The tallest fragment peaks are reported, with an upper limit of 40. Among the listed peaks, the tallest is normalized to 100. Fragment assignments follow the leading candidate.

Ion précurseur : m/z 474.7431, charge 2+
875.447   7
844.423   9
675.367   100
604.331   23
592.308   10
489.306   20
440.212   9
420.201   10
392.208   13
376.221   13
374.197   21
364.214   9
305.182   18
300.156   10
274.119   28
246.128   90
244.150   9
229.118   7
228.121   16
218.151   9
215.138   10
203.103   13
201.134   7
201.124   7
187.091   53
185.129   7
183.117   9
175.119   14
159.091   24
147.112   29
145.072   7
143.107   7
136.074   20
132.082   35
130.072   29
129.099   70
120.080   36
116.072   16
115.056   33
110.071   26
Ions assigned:
- y1, 147.112
- y2, 218.151
- y3, 305.182
- y4, 376.221
- y5, 489.306
- y6, 604.331
- y7, 675.367
- b2, 274.119
- y2-NH3, 201.124
- y8-NH3, 844.423
- a2, 246.128
- int IA, 185.129
- int DI, 229.118
- int ADI, 300.156
- imm(W), 159.091
Suggested sequence: SWADIASAK - near certain
PTMs: none | Chemical formula: C42H65N11O14 | Intensity explained: 45% | Bonds covered: 7 of 8 | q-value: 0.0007

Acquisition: Proteins were cut into peptides with trypsin.